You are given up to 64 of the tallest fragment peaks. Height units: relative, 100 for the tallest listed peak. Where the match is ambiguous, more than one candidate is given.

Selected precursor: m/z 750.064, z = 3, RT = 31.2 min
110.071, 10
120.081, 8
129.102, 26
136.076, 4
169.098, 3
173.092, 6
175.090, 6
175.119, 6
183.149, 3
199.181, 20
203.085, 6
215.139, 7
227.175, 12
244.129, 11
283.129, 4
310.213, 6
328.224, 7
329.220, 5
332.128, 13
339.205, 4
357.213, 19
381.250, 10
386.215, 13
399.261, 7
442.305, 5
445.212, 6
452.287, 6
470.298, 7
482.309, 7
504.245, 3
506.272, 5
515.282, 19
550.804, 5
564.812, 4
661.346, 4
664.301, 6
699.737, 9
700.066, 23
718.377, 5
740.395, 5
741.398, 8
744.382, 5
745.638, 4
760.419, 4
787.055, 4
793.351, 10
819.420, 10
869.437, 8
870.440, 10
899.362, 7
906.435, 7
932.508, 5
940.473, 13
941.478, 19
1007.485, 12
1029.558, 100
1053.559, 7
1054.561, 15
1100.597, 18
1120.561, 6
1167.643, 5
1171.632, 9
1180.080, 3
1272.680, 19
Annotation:
mz,ion
175.119,y(1) +R
386.215,y(3) +PN
664.301,y(5) +YD
793.351,y(6) +E
906.435,y(7) +I
1007.485,y(8) +T
504.245,y(8) 2+
1120.561,y(9) +L
661.346,b(5)
760.419,b(6) +V
1029.558,b(9) +PAT
515.282,b(9) 2+
564.812,b(10) 2+ +V
445.212,y(7)-NH3 2+
506.272,b(9)-H2O 2+
744.382,prec-NH3 3+
120.081,imm F
136.076,imm Y
Possible sequences: {"RNKFDVPATVLTIEYDPNR": 0.99}
Bond coverage: 10 of 18; Protein: Large ribosomal subunit protein uL2 (rplB, B2UMT7); Location: 69-87; Species: Akkermansia muciniphila; Observed mass: 2247.170 Da
Probably mixed in: LITAAPITTIEEAR/2 at m/z 749.93, with b(2) 227.175, b(3) 328.224, b(4) 399.261, b(5) 470.298, y(6) 718.377, y(7) 819.420, y(8) 932.508, y(10) 1100.597, y(11) 1171.632, y(12) 1272.680

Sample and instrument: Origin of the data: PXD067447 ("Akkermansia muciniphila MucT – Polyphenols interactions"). Species sampled: Akkermansia muciniphila ATCC BAA-835. Experimental condition: strain: MucT (ATCC BAA-835); material: cells; medium: basal medium; treatment: vehicle control; time: 21 h. Enzyme used for proteolysis: trypsin. MS instrument: Orbitrap Exploris 480 | fragmentation: HCD.